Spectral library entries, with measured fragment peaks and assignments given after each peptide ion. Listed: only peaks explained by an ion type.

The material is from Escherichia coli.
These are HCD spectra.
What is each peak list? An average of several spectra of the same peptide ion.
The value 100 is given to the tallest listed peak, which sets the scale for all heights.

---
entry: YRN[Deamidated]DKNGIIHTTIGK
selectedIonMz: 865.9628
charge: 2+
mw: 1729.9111
ions:
  857.463: 100  # parent-NH3^2+
  856.962: 82  # parent-H2O^2+
  435.201: 80  # b3
  764.405: 52  # b13^2+
  320.174: 42  # b2
  755.399: 40  # b13-H2O^2+
  1296.734: 37  # y12
  698.857: 37  # b12-H2O^2+
  707.862: 36  # b12^2+
  1075.566: 32  # b9
  656.377: 29  # y6
  550.229: 29  # b4
  519.318: 27  # y5
  792.917: 27  # b14^2+
  418.269: 26  # y4
  303.147: 23  # b2-NH3
  1212.623: 23  # b10
  1411.768: 22  # y13
  204.136: 21  # y2
  317.220: 18  # y3
Assignment confidence: probable

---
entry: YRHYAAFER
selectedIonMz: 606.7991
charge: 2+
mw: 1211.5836
ions:
  175.120: 100  # y1
  110.072: 95  # immonium H
  303.145: 52  # b2-NH3
  893.435: 52  # y7
  447.218: 41  # y7^2+
  136.076: 34  # immonium Y
  598.285: 34  # parent-NH3^2+
  320.174: 30  # b2
  1038.478: 30  # b8
  120.081: 28  # immonium F
  756.368: 27  # y6
  593.305: 26  # y5
  909.431: 20  # b7
Assignment confidence: secure

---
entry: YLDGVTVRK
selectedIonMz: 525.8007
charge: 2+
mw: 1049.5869
ions:
  136.076: 100  # immonium Y
  249.160: 80  # a2
  774.447: 57  # y7
  86.097: 26  # immonium L/I
  659.420: 25  # y6
  503.331: 16  # y4
  277.155: 14  # b2
  129.102: 12  # y1-H2O
  84.081: 9  # immonium K-NH3
  887.532: 8  # y8
  387.727: 7  # y7^2+
  444.270: 6  # y8^2+
  147.113: 5  # y1
  392.182: 5  # b3
  130.087: 4  # y1-NH3
  330.214: 4  # y6^2+
  602.400: 4  # y5
  157.097: 3  # int. GV
  757.425: 3  # y7-NH3
  756.436: 3  # y7-H2O
  303.213: 2  # y2
  402.283: 2  # y3
  272.124: 2  # int. DGV
Assignment confidence: secure